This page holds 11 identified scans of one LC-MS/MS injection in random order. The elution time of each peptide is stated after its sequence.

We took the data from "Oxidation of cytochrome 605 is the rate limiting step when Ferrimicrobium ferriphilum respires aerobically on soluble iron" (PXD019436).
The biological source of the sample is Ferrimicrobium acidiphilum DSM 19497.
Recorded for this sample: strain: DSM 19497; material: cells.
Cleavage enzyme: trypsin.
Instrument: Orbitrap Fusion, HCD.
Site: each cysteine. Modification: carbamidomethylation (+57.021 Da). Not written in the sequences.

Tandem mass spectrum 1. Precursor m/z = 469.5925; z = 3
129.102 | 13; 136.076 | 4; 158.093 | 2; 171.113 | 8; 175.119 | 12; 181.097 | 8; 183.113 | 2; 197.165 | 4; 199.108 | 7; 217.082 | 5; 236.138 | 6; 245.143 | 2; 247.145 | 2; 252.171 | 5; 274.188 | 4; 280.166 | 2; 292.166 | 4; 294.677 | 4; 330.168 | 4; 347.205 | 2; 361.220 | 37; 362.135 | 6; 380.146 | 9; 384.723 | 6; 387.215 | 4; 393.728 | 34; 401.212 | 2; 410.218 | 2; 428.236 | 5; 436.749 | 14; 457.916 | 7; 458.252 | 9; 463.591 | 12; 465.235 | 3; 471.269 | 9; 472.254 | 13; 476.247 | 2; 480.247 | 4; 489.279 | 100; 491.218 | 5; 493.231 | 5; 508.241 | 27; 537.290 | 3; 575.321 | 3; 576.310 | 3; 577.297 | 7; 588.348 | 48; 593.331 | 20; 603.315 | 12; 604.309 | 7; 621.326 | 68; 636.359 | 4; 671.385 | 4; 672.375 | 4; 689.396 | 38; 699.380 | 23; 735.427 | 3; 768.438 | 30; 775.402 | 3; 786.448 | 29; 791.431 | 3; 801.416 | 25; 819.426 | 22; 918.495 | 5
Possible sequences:
1) KYSEIPTVQSVR | almost certain
Ions assigned:
  175.119 y1
  274.188 y2
  361.220 y3
  489.279 y4
  245.143 y4 2+
  588.348 y5
  294.677 y5 2+
  689.396 y6
  786.448 y7
  393.728 y7 2+
  292.166 b2
  508.241 b4
  621.326 b5
  819.426 b7
  410.218 b7 2+
  918.495 b8
  158.093 y1-NH3
  471.269 y4-H2O
  472.254 y4-NH3
  236.138 y4-H2O 2+
  671.385 y6-H2O
  672.375 y6-NH3
  768.438 y7-H2O
  384.723 y7-H2O 2+
  181.097 b3-H2O 2+
  491.218 b4-NH3
  603.315 b5-H2O
  801.416 b7-H2O
  401.212 b7-H2O 2+
  480.247 a4
  593.331 a5
  791.431 a7
  463.591 precursor-H2O 3+
  171.113 internal-PT-CO
  199.108 internal-PT
  217.082 internal-SE
  330.168 internal-SEI
  362.135 internal-YSE-H2O
  380.146 internal-YSE
  493.231 internal-YSEI
  136.076 Y immonium
RT (min): 24.1

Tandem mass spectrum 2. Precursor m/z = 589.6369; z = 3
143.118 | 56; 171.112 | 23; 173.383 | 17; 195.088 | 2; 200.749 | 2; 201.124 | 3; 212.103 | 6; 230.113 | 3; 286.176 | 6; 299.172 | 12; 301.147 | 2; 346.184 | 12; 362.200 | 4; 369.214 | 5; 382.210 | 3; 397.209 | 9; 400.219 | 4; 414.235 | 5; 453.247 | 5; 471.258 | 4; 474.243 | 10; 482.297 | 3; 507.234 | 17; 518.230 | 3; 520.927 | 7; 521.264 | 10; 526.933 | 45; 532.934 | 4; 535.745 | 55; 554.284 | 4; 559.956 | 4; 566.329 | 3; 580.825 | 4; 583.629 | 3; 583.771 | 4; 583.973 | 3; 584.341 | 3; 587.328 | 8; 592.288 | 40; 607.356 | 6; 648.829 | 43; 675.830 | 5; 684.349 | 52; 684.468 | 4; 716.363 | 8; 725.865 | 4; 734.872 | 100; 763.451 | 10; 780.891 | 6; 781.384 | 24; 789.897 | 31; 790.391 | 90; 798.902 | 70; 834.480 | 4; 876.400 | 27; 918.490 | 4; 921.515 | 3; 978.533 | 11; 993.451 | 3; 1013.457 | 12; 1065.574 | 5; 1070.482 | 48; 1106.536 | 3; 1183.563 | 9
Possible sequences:
1) AVQTALIGHCELQGNR | almost certain
Ions assigned:
  346.184 y3
  474.243 y4
  587.328 y5
  716.363 y6
  876.400 y7
  1013.457 y8
  507.234 y8 2+
  1070.482 y9
  535.745 y9 2+
  1183.563 y10
  592.288 y10 2+
  648.829 y11 2+
  684.349 y12 2+
  734.872 y13 2+
  798.902 y14 2+
  532.934 y14 3+
  171.112 b2
  299.172 b3
  400.219 b4
  471.258 b5
  584.341 b6
  583.771 y10-NH3 2+
  675.830 y12-NH3 2+
  725.865 y13-H2O 2+
  789.897 y14-H2O 2+
  790.391 y14-NH3 2+
  382.210 b4-H2O
  453.247 b5-H2O
  566.329 b6-H2O
  143.118 a2
  583.629 precursor-H2O 3+
  195.088 internal-GH
  212.103 internal-QT-H2O
  230.113 internal-QT
  286.176 internal-TAL
  414.235 internal-QTAL
RT (min): 50.3

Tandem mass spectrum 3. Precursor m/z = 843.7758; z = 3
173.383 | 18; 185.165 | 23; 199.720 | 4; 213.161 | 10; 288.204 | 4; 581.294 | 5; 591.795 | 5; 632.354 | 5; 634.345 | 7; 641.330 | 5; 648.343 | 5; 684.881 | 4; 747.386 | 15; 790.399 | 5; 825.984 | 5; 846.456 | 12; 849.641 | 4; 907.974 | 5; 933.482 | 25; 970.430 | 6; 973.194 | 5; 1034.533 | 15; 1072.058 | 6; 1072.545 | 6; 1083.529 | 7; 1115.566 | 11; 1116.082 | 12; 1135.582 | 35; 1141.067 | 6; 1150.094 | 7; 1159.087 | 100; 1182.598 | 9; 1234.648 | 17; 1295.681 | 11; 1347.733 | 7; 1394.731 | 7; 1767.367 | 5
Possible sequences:
1) VISSSQLGSHWLVTTSVDNMVLR | almost certain
Ions assigned:
  288.204 y2
  632.354 y5
  747.386 y6
  846.456 y7
  933.482 y8
  1034.533 y9
  1135.582 y10
  1234.648 y11
  1347.733 y12
  907.974 y16 2+
  1072.058 y19 2+
  1115.566 y20 2+
  1159.087 y21 2+
  213.161 b2
  1182.598 b11
  591.795 b11 2+
  1295.681 b12
  648.343 b12 2+
  1394.731 b13
  1150.094 y21-H2O 2+
  790.399 b15-NH3 2+
  185.165 a2
RT (min): 40.5

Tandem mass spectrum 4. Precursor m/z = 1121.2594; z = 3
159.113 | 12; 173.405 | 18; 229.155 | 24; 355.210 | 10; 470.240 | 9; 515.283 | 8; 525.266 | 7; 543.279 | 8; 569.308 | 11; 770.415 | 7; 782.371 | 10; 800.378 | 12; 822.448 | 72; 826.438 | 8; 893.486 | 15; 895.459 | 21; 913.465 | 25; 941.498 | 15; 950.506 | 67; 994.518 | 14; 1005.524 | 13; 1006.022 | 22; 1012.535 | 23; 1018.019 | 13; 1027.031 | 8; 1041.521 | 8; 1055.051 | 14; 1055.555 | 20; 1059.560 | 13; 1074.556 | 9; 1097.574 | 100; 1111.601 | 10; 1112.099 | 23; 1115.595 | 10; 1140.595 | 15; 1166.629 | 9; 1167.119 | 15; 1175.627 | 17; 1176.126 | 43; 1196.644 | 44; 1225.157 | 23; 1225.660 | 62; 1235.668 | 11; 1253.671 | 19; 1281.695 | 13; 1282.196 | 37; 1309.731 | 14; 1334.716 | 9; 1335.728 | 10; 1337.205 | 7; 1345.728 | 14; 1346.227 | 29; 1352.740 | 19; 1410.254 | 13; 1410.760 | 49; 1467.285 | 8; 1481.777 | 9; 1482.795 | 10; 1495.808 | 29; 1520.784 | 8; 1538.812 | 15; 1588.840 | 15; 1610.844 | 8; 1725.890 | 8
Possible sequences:
1) SVGEGLEQLVQLVEGADVQTLVFGAPGVVDHAK | almost certain
Ions assigned:
  355.210 y3
  470.240 y4
  569.308 y5
  822.448 y8
  893.486 y9
  950.506 y10
  1097.574 y11
  1196.644 y12
  1309.731 y13
  1410.760 y14
  1005.524 y20 2+
  1055.051 y21 2+
  1111.601 y22 2+
  1175.627 y23 2+
  1225.157 y24 2+
  1281.695 y25 2+
  1345.728 y26 2+
  1410.254 y27 2+
  543.279 b6
  800.378 b8
  913.465 b9
  1012.535 b10
  1140.595 b11
  1253.671 b12
  1352.740 b13
  1481.777 b14
  1538.812 b15
  1166.629 y23-H2O 2+
  1167.119 y23-NH3 2+
  1337.205 y26-NH3 2+
  525.266 b6-H2O
  782.371 b8-H2O
  895.459 b9-H2O
  994.518 b10-H2O
  1235.668 b12-H2O
  1334.716 b13-H2O
  1335.728 b13-NH3
  1520.784 b15-H2O
  159.113 a2
  515.283 a6
  1115.595 precursor-NH3 3+
  1006.022 y20 2+ iso1
  1055.555 y21 2+ iso1
  1112.099 y22 2+ iso1
  1176.126 y23 2+ iso1
  1225.660 y24 2+ iso1
  1282.196 y25 2+ iso1
  1346.227 y26 2+ iso1
RT (min): 55.7

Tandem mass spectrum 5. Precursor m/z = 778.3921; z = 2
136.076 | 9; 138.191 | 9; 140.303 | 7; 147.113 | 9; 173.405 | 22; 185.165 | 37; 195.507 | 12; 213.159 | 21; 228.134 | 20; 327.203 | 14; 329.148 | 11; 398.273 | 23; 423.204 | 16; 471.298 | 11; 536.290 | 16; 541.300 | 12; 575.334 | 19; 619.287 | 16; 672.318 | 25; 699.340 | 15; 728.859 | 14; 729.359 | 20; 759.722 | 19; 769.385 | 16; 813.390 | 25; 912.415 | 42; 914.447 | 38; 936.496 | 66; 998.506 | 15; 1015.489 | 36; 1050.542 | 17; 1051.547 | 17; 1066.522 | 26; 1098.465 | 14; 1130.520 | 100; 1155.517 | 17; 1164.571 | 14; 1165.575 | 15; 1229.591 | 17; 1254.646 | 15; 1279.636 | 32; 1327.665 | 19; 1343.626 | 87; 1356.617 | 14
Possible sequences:
1) VLGGVDTTNYLTM(ox)R | almost certain
Ions assigned:
  423.204 y3
  536.290 y4
  699.340 y5
  813.390 y6
  914.447 y7
  1015.489 y8
  1130.520 y9
  1229.591 y10
  1343.626 y12
  672.318 y12 2+
  728.859 y13 2+
  213.159 b2
  327.203 b4
  541.300 b6
  1066.522 y9-CH4SO
  1279.636 y12-CH4SO
  185.165 a2
  769.385 precursor-H2O 2+
  228.134 internal-LGG
  329.148 internal-GGVD
  136.076 Y immonium
  729.359 y13 2+ iso1
RT (min): 30.6

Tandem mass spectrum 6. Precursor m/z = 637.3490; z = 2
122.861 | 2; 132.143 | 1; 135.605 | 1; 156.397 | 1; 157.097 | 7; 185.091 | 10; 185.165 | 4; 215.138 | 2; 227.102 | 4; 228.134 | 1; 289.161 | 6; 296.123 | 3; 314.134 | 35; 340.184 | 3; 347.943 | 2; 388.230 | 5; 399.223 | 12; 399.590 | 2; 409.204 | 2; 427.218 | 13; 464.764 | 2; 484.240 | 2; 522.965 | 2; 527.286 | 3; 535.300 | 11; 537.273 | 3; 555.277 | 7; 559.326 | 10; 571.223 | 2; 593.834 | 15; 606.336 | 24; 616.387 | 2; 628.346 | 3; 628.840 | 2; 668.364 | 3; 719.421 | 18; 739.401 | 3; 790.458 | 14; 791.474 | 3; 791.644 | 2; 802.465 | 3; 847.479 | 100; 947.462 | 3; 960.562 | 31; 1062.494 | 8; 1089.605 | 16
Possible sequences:
1) SPEIGALAFVGGR | almost certain
Ions assigned:
  289.161 y3
  388.230 y4
  535.300 y5
  606.336 y6
  719.421 y7
  790.458 y8
  847.479 y9
  960.562 y10
  1089.605 y11
  593.834 y12 2+
  185.091 b2
  314.134 b3
  427.218 b4
  484.240 b5
  555.277 b6
  668.364 b7
  739.401 b8
  296.123 b3-H2O
  409.204 b4-H2O
  157.097 a2
  399.223 a4
  527.286 a6
  628.346 precursor-H2O 2+
  628.840 precursor-NH3 2+
  227.102 internal-PE
  340.184 internal-PEI
RT (min): 54.5

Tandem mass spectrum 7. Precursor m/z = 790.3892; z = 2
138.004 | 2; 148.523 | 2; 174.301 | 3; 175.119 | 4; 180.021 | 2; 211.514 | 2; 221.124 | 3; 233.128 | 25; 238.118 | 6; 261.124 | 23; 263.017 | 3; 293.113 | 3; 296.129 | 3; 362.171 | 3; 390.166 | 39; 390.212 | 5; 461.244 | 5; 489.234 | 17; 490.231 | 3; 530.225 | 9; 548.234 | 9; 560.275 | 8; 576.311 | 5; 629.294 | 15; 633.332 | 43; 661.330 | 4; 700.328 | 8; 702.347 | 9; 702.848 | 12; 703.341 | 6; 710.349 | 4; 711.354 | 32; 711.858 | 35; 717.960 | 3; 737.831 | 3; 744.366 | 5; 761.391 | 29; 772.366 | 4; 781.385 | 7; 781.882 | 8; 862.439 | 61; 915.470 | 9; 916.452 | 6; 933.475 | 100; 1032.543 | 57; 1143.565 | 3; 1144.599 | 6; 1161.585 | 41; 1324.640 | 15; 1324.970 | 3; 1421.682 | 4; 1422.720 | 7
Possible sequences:
1) GTPYEVATQGSVNTR | almost certain
Ions assigned:
  175.119 y1
  390.212 y3
  576.311 y5
  633.332 y6
  761.391 y7
  862.439 y8
  933.475 y9
  1032.543 y10
  1161.585 y11
  1324.640 y12
  711.354 y13 2+
  548.234 b5
  744.366 y7-NH3
  915.470 y9-H2O
  916.452 y9-NH3
  1143.565 y11-H2O
  702.347 y13-H2O 2+
  702.848 y13-NH3 2+
  238.118 b3-H2O
  530.225 b5-H2O
  629.294 b6-H2O
  700.328 b7-H2O
  781.385 precursor-H2O 2+
  781.882 precursor-NH3 2+
  233.128 internal-PY-CO
  261.124 internal-PY
  293.113 internal-YE
  362.171 internal-TPY
  390.166 internal-PYE
  489.234 internal-PYEV
  560.275 internal-PYEVA
  711.858 y13 2+ iso1
RT (min): 23.9

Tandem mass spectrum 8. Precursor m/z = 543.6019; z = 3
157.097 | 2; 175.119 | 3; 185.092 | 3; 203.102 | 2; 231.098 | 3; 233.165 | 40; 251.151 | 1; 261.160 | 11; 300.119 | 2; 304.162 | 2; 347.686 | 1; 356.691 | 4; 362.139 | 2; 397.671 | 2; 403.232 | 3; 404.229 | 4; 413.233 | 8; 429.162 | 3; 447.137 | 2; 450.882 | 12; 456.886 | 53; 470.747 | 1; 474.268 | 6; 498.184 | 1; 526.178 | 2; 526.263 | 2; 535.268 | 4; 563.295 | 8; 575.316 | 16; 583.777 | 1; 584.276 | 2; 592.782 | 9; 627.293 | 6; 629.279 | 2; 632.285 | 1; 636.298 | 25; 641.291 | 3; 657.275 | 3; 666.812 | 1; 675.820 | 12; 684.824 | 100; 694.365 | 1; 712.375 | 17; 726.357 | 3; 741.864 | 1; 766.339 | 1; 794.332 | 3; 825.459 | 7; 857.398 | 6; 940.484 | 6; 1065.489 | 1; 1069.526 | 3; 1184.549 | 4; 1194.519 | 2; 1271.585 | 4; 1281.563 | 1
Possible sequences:
1) FLPSDEDIHTAVER | almost certain
Ions assigned:
  175.119 y1
  304.162 y2
  403.232 y3
  474.268 y4
  575.316 y5
  712.375 y6
  356.691 y6 2+
  825.459 y7
  413.233 y7 2+
  940.484 y8
  470.747 y8 2+
  1069.526 y9
  535.268 y9 2+
  1184.549 y10
  592.782 y10 2+
  1271.585 y11
  636.298 y11 2+
  684.824 y12 2+
  456.886 y12 3+
  261.160 b2
  694.365 y6-H2O
  347.686 y6-H2O 2+
  404.229 y7-H2O 2+
  526.263 y9-H2O 2+
  583.777 y10-H2O 2+
  627.293 y11-H2O 2+
  675.820 y12-H2O 2+
  233.165 a2
  157.097 internal-PS-CO
  185.092 internal-PS
  251.151 internal-IH
  300.119 internal-PSD
  429.162 internal-PSDE
  447.137 internal-SDED
  657.275 internal-PSDEDI
  584.276 y10-H2O 2+ iso1
RT (min): 27.2

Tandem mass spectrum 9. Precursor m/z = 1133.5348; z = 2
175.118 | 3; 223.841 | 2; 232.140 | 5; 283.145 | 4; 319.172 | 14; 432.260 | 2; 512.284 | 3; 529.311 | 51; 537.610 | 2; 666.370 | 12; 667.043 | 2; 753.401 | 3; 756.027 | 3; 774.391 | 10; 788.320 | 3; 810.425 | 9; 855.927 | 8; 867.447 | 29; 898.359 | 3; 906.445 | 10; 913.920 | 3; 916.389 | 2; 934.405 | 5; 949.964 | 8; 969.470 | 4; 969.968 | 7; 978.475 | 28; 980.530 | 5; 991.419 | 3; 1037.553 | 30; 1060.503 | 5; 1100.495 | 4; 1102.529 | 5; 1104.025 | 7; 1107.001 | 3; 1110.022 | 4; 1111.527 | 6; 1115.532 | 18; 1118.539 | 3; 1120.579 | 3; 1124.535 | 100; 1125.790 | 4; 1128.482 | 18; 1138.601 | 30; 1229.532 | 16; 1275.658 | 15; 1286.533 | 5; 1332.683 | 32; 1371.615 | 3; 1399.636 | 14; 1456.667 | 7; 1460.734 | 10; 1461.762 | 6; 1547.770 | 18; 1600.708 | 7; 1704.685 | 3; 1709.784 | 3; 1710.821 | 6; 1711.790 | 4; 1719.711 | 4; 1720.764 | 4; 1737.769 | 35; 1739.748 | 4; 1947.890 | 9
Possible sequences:
1) FYGSTYSQGHTGLGGSHPISGR | almost certain
Ions assigned:
  175.118 y1
  232.140 y2
  319.172 y3
  432.260 y4
  529.311 y5
  666.370 y6
  753.401 y7
  810.425 y8
  867.447 y9
  980.530 y10
  1037.553 y11
  1138.601 y12
  1275.658 y13
  1332.683 y14
  1460.734 y15
  1547.770 y16
  774.391 y16 2+
  1710.821 y17
  855.927 y17 2+
  906.445 y18 2+
  949.964 y19 2+
  978.475 y20 2+
  934.405 b8
  991.419 b9
  1128.482 b10
  1229.532 b11
  1286.533 b12
  1399.636 b13
  1456.667 b14
  1600.708 b16
  1737.769 b17
  1947.890 b19
  512.284 y5-NH3
  1120.579 y12-H2O
  969.470 y20-H2O 2+
  969.968 y20-NH3 2+
  788.320 b7-H2O
  916.389 b8-H2O
  283.145 a2
  1124.535 precursor-H2O 2+
RT (min): 22.8

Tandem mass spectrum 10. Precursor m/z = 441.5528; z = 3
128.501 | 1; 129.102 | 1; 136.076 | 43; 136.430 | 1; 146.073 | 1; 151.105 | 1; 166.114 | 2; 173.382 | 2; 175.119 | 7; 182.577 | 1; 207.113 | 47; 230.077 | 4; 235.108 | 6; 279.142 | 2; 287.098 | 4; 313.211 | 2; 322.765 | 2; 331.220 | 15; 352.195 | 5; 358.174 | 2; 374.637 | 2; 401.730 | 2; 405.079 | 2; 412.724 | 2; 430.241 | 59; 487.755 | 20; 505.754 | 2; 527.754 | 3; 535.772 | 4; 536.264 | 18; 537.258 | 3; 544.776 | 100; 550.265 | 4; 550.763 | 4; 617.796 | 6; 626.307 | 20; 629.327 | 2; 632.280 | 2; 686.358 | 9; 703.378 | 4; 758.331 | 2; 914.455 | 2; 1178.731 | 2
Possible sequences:
1) AYNDGVGSLDRR | almost certain
Ions assigned:
  175.119 y1
  331.220 y2
  166.114 y2 2+
  703.378 y6
  352.195 y6 2+
  401.730 y7 2+
  430.241 y8 2+
  487.755 y9 2+
  544.776 y10 2+
  626.307 y11 2+
  235.108 b2
  313.211 y2-H2O
  686.358 y6-NH3
  535.772 y10-H2O 2+
  536.264 y10-NH3 2+
  617.796 y11-NH3 2+
  207.113 a2
  230.077 internal-ND
  287.098 internal-NDG
  136.076 Y immonium
RT (min): 22.3

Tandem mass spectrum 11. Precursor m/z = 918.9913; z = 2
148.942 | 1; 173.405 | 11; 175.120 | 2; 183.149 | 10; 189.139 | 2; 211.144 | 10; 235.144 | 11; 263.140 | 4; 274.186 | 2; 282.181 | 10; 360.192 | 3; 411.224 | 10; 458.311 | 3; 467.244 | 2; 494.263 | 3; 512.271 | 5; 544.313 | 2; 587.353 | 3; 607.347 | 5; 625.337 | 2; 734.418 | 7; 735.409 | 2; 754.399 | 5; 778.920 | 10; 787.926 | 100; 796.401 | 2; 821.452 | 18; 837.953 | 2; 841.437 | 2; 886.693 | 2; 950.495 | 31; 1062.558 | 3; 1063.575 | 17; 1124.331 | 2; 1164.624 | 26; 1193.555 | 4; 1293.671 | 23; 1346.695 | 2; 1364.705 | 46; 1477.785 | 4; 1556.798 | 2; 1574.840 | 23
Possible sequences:
1) YVPIAETIESFEAIVR | almost certain
Ions assigned:
  175.120 y1
  274.186 y2
  458.311 y4
  587.353 y5
  734.418 y6
  821.452 y7
  950.495 y8
  1063.575 y9
  1164.624 y10
  1293.671 y11
  1364.705 y12
  1477.785 y13
  1574.840 y14
  787.926 y14 2+
  263.140 b2
  360.192 b3
  544.313 b5
  467.244 y8-NH3 2+
  1346.695 y12-H2O
  778.920 y14-H2O 2+
  235.144 a2
  183.149 internal-PI-CO
  211.144 internal-PI
  282.181 internal-PIA
  411.224 internal-PIAE
  512.271 internal-PIAET
RT (min): 68.6